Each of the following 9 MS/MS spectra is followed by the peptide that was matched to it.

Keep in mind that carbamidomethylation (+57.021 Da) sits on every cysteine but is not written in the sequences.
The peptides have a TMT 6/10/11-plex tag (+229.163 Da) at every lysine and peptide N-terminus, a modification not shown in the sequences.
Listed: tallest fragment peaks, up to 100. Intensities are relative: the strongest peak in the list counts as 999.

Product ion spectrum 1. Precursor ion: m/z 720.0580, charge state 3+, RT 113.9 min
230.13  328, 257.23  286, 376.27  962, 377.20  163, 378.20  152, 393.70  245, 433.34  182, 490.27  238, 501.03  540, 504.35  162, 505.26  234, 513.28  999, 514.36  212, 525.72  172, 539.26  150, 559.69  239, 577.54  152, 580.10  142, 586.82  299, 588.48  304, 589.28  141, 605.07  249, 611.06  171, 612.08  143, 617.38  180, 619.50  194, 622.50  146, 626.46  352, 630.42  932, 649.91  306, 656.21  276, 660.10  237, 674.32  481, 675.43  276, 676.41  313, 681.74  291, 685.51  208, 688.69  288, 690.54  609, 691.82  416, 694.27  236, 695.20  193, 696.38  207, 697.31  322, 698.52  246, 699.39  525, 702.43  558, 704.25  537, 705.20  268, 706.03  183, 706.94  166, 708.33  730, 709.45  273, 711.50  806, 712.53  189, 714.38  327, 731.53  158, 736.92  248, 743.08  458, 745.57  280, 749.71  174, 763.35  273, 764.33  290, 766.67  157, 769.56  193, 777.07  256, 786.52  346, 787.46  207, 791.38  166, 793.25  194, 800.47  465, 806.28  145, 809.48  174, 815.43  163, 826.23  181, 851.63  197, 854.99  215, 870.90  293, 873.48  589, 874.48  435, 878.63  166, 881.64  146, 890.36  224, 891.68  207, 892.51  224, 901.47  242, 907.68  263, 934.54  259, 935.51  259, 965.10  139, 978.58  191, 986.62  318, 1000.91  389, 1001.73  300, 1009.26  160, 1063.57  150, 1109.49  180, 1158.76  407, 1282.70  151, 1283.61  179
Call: DVTEAQIGDTLCLHK
Conf.: 99%
Modifications: only the fixed ones; Calculated monoisotopic mass: 2157.1505 Da; Species: Homo sapiens
Peak annotations: 257.23 = y2(2+), 376.27 = y1, 377.20 = y1 M+1, 501.03 = y6(2+), 513.28 = y2, 514.36 = y2 M+1, 580.10 = b9(2+), 586.82 = y8(2+), 626.46 = y3, 630.42 = b10(2+), 674.32 = b4, 675.43 = b4 M+1, 714.38 = p-H2O(3+), 743.08 = y11(2+), 786.52 = y4, 787.46 = y4 M+1, 873.48 = b6, 907.68 = y14(2+), 986.62 = b7, 1158.76 = b9

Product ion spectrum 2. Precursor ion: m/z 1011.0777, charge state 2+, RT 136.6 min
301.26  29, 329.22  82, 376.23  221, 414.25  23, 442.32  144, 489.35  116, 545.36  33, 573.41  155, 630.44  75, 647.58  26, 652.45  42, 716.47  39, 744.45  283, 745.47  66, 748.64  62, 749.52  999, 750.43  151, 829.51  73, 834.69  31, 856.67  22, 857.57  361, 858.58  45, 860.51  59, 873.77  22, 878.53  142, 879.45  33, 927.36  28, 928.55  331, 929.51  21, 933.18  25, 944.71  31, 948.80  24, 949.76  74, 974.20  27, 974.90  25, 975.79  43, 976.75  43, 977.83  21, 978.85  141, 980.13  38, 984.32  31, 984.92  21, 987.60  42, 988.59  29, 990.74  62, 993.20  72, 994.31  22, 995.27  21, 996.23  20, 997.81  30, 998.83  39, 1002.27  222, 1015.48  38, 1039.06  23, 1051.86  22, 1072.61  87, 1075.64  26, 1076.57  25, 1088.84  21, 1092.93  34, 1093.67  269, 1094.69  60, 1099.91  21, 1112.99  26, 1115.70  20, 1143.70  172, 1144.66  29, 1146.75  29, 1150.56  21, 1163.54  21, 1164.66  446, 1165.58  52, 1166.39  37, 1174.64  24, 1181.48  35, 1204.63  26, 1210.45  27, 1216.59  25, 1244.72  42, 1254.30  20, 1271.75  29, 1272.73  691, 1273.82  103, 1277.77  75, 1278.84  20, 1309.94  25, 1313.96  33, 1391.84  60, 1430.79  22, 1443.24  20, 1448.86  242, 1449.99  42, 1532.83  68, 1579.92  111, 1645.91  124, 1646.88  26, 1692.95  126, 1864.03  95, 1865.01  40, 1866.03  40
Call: VLMGNIASGAEPYIK
Conf.: 99%
Modifications: only the fixed ones; Calculated monoisotopic mass: 2020.1433 Da; Species: Homo sapiens
Peak annotations: 301.26 = a1, 329.22 = b1, 376.23 = y1, 442.32 = b2, 489.35 = y2, 545.36 = a3, 573.41 = b3, 630.44 = b4, 652.45 = y3, 716.47 = a5, 744.45 = b5, 745.47 = b5 M+1, 749.52 = y4, 750.43 = y4 M+1, 829.51 = a6, 857.57 = b6, 858.58 = b6 M+1, 860.51 = y5-H2O, 878.53 = y5, 879.45 = y5 M+1, 928.55 = b7, 929.51 = b7 M+1, 987.60 = a8, 1002.27 = p-H2O(2+), 1072.61 = b9, 1075.64 = y8-H2O, 1093.67 = y8, 1094.69 = y8 M+1, 1115.70 = a10, 1143.70 = b10, 1144.66 = b10 M+1, 1146.75 = y9-H2O, 1164.66 = y9, 1165.58 = y9 M+1, 1244.72 = a11, 1272.73 = b11, 1273.82 = b11 M+1, 1277.77 = y10, 1278.84 = y10 M+1, 1391.84 = y11, 1430.79 = y12-H2O, 1448.86 = y12, 1449.99 = y12 M+1, 1532.83 = b13, 1579.92 = y13, 1645.91 = b14, 1646.88 = b14 M+1, 1692.95 = y14

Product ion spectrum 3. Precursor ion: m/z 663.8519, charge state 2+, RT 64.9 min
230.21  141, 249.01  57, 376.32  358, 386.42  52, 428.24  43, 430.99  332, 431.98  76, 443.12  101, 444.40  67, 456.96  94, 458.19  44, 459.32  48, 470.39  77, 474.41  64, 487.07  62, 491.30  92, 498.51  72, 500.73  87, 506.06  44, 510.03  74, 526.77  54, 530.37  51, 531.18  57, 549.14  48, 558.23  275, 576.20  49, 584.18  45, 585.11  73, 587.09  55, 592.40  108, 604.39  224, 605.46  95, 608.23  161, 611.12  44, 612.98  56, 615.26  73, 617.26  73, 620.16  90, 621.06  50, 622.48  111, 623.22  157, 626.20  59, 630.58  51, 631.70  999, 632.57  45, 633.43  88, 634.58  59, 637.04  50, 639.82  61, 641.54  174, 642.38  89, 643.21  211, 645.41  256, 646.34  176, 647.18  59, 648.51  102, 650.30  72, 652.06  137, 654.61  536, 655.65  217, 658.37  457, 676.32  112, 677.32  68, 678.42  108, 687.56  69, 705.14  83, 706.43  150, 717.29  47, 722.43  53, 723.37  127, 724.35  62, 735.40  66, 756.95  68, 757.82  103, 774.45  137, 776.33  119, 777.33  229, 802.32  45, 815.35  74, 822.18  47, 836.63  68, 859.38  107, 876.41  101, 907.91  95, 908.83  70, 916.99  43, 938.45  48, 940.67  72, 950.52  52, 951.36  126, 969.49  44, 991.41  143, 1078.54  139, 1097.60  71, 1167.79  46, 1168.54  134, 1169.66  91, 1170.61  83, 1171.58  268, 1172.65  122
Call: GTSEMSEK
Conf.: 95%
Modifications: only the fixed ones; Calculated monoisotopic mass: 1325.6903 Da; Species: Homo sapiens
Peak annotations: 376.32 = y1, 592.40 = y3, 604.39 = b4, 605.46 = b4 M+1, 654.61 = p-H2O(2+), 706.43 = y4-NH3, 717.29 = b5-H2O, 723.37 = y4, 724.35 = y4 M+1, 735.40 = b5, 951.36 = b7

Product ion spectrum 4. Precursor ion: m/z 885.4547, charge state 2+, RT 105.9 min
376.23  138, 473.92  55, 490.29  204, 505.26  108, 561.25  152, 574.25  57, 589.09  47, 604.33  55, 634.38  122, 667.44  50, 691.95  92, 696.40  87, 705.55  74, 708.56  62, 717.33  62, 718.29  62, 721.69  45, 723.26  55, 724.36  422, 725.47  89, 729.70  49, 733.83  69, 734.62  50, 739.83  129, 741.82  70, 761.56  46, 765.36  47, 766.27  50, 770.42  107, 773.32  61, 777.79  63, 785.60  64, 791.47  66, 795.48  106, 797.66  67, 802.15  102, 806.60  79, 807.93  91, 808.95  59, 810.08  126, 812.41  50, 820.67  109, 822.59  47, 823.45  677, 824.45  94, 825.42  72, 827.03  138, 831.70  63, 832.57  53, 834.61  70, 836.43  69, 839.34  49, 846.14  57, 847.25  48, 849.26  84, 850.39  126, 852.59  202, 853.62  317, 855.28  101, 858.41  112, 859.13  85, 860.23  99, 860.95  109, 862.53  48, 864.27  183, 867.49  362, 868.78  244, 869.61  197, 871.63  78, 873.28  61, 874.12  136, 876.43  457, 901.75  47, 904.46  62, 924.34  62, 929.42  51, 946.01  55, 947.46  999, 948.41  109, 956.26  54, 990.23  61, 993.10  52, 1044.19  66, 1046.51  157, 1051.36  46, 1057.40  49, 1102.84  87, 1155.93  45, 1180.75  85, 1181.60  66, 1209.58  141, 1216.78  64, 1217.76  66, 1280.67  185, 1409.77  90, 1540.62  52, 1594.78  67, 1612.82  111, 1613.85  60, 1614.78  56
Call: MEAYVPSEEEK
Conf.: 99%
Modifications: only the fixed ones; Calculated monoisotopic mass: 1768.8959 Da; Species: Homo sapiens
Peak annotations: 376.23 = y1, 490.29 = b2, 505.26 = y2, 561.25 = b3, 634.38 = y3, 696.40 = a4 or y10-H2O(2+), 724.36 = b4, 725.47 = b4 M+1, 823.45 = b5, 824.45 = b5 M+1, 850.39 = y5, 876.43 = p-H2O(2+), 929.42 = y6-H2O, 947.46 = y6, 948.41 = y6 M+1, 1046.51 = y7, 1209.58 = y8, 1280.67 = y9, 1409.77 = y10

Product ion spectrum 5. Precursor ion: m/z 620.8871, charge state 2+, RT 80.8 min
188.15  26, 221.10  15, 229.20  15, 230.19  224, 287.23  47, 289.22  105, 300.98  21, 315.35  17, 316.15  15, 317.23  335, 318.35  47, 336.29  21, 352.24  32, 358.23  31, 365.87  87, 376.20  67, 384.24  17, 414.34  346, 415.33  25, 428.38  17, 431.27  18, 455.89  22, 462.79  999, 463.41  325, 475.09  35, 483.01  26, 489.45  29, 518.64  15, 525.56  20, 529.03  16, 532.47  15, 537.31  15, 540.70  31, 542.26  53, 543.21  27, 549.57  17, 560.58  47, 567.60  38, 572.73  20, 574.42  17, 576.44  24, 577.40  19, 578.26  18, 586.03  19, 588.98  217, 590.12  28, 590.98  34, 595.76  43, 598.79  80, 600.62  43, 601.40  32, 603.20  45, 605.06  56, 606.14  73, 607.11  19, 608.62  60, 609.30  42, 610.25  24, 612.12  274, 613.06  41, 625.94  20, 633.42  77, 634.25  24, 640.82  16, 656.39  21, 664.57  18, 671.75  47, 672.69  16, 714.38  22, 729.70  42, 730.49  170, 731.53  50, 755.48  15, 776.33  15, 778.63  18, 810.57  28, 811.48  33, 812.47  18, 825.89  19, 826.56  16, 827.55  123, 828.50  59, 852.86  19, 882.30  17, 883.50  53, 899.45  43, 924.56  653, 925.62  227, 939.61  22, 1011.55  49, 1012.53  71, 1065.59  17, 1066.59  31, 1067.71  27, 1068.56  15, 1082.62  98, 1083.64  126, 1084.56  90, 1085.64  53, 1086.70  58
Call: SPPPGLSK
Conf.: 99%
Modifications: only the fixed ones; Calculated monoisotopic mass: 1239.7593 Da
Peak annotations: 289.22 = a1, 317.23 = b1, 365.87 = y5(2+), 414.34 = b2 or y6(2+), 462.79 = y7(2+), 463.41 = y2, 576.44 = y3, 612.12 = p-H2O(2+), 633.42 = y4, 634.25 = y4 M+1, 730.49 = y5, 731.53 = y5 M+1, 810.57 = y6-NH3, 827.55 = y6, 828.50 = y6 M+1, 924.56 = y7, 925.62 = y7 M+1

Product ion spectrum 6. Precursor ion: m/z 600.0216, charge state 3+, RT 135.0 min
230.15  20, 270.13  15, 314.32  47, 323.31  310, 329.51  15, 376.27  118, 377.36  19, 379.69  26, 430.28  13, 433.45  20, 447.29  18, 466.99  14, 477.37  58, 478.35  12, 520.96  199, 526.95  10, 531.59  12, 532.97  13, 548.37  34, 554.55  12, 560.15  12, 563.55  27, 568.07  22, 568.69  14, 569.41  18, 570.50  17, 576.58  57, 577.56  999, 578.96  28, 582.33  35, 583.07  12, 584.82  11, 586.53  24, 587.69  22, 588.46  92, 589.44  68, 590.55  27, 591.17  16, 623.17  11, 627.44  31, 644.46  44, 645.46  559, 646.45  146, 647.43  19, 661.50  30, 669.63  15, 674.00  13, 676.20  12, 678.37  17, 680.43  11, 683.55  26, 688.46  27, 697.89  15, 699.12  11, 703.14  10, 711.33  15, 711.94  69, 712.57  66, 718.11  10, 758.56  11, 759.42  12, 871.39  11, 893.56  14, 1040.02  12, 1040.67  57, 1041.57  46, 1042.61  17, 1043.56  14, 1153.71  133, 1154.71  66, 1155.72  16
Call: TVTTGGFFIPATK
Conf.: 99%
Modifications: only the fixed ones; Calculated monoisotopic mass: 1797.0442 Da; Species: Homo sapiens
Peak annotations: 323.31 = y4(2+), 376.27 = y1, 377.36 = y1 M+1, 477.37 = y2, 478.35 = y2 M+1, 520.96 = b8(2+), 548.37 = y3, 577.56 = b9(2+), 627.44 = y4-H2O, 645.46 = y4, 646.45 = y4 M+1, 711.94 = b12(2+), 1040.67 = b8, 1041.57 = b8 M+1, 1153.71 = b9, 1154.71 = b9 M+1

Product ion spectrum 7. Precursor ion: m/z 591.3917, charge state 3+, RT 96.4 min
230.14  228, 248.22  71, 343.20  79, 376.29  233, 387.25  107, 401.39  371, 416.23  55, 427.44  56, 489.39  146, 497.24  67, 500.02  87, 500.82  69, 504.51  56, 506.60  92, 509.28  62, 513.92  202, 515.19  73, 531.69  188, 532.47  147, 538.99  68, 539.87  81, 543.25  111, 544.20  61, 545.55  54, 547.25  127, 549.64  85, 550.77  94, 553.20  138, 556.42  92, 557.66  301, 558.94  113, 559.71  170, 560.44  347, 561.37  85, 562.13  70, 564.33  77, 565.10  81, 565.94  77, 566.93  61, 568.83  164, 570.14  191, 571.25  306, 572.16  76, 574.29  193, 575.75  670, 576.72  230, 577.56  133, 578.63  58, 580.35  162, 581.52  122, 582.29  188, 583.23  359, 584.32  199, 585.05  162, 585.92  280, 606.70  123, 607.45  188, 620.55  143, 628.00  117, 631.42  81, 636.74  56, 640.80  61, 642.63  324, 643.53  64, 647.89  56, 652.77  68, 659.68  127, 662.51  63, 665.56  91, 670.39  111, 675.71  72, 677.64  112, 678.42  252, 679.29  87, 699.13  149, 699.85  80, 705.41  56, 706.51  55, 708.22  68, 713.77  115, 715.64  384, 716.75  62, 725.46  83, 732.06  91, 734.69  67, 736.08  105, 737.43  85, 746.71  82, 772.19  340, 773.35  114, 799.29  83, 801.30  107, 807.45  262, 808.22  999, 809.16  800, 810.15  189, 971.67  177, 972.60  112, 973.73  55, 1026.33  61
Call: LTKPQSVAIK
Conf.: 99%
Modifications: only the fixed ones; Calculated monoisotopic mass: 1771.1540 Da; Species: Homo sapiens
Peak annotations: 343.20 = b1, 376.29 = y1, 401.39 = b3(2+), 416.23 = a2, 489.39 = y2, 513.92 = b5(2+), 557.66 = b6(2+), 560.44 = y3, 561.37 = y3 M+1, 642.63 = b8(2+), 699.13 = b9(2+), 715.64 = y9(2+), 971.67 = y7, 972.60 = y7 M+1

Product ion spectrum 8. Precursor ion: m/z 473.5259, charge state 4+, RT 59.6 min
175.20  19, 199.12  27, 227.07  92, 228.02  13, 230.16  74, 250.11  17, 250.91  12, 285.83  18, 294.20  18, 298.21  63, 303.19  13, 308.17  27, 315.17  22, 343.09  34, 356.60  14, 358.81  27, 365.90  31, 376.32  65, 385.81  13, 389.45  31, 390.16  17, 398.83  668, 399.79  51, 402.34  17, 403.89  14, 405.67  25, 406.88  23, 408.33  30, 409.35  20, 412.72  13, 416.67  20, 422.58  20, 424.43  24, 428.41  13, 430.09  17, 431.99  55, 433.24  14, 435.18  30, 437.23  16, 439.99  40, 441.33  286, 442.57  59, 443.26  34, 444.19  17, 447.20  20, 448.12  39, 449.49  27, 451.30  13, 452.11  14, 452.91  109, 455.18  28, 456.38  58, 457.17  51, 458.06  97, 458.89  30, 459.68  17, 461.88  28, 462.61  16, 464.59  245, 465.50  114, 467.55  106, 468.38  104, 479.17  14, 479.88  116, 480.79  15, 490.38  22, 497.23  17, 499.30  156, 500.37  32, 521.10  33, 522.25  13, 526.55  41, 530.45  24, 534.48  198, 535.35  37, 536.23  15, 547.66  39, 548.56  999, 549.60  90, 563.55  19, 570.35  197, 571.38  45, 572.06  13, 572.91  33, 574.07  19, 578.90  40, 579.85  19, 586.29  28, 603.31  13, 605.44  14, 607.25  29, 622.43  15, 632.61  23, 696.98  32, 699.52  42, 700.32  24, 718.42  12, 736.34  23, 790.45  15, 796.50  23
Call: ELKEHPEAPVQR
Conf.: 99%
Modifications: only the fixed ones; Calculated monoisotopic mass: 1890.0729 Da; Species: Homo sapiens
Peak annotations: 398.83 = y7(2+), 441.33 = b7(3+), 467.55 = y8(2+), 479.88 = b4(2+), 499.30 = y4, 500.37 = y4 M+1, 548.56 = b5(2+), 570.35 = y5, 571.38 = y5 M+1, 699.52 = y6, 796.50 = y7

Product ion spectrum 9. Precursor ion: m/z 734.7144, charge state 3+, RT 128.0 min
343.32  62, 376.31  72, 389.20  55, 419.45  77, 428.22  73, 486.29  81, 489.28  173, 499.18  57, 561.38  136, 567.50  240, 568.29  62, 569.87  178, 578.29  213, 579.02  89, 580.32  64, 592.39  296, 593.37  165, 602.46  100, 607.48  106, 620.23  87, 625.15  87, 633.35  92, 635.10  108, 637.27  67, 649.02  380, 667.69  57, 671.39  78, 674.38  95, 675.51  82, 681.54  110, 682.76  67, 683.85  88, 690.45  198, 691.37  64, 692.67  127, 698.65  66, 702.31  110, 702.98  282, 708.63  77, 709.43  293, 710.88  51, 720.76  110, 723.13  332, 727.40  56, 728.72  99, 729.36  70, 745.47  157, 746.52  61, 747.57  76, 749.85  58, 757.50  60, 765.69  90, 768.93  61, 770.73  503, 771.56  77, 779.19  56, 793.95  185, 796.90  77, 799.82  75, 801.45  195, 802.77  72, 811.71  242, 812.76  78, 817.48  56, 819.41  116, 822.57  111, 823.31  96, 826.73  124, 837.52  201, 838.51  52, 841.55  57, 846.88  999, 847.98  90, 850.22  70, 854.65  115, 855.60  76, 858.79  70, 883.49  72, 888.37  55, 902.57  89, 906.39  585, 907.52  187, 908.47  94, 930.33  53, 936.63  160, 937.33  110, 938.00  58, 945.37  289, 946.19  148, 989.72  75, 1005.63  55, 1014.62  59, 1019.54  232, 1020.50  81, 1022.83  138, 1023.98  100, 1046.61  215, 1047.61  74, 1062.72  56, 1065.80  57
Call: LAFPSPFGHLSEGFSHSR
Conf.: 99%
Modifications: only the fixed ones; Calculated monoisotopic mass: 2201.1221 Da; Species: Homo sapiens
Peak annotations: 343.32 = b1, 486.29 = y4, 561.38 = b3, 579.02 = y10(2+), 592.39 = b9(2+), 607.48 = y11(2+), 633.35 = y5, 649.02 = b10(2+), 690.45 = y6, 691.37 = y6 M+1, 692.67 = b11(2+), 745.47 = b5, 746.52 = b5 M+1, 819.41 = y7, 888.37 = y8-H2O, 902.57 = b15(2+), 906.39 = y8, 907.52 = y8 M+1, 989.72 = b7, 1014.62 = b17(2+), 1019.54 = y9, 1020.50 = y9 M+1, 1046.61 = b8, 1047.61 = b8 M+1

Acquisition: The sample was obtained from Homo sapiens. Protease: trypsin. Instrument = Orbitrap Fusion; fragmentation = CID. Low-resolution MS/MS; allow 0.5 m/z on fragment masses.